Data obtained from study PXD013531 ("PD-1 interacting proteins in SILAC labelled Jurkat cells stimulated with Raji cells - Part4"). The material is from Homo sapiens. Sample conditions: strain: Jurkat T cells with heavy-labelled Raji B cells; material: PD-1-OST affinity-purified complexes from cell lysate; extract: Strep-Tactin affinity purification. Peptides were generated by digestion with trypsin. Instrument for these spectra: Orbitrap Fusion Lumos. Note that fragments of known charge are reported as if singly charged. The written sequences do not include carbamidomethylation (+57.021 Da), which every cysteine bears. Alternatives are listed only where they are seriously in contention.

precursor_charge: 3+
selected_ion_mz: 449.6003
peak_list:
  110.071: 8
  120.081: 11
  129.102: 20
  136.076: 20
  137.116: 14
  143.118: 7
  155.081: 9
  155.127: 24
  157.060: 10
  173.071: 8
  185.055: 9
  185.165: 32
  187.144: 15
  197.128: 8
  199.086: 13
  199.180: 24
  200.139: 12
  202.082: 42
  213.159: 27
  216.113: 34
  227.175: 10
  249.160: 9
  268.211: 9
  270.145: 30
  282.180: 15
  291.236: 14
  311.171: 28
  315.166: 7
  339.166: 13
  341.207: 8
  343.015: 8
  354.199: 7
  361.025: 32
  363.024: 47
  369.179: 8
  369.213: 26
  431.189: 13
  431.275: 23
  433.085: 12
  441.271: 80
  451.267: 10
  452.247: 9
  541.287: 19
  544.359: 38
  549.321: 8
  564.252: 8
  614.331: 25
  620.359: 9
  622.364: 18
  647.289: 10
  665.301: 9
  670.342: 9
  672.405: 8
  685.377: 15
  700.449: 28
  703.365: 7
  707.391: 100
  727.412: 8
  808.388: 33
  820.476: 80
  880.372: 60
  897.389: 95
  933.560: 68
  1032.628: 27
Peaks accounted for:
137.116 y1-H2O+
155.127 y1+
185.055 b2-NH3+
202.082 b2+
291.236 y2+
315.166 b3+
354.199 y6++
549.321 y4+
620.359 y5+
707.391 y6+
820.476 y7+
933.560 y8+
1032.628 y9+
Peptide matches:
* SNIVLLSAEEK(+8)K(+8) (confident, 99%)
PTMs: a heavy SILAC label on K11 and a heavy SILAC label on K12 | Molecular formula: C46[13C]12H103N11[15N]4O20 | Monoisotopic mass: 1345.7788 Da | Share of listed intensity explained: 28% | Bond coverage: 9 of 11 | Protein: B-lymphocyte antigen CD20 (MS4A1, P11836) | Location: 225-236 | Residues the ladder does not order: S1-N2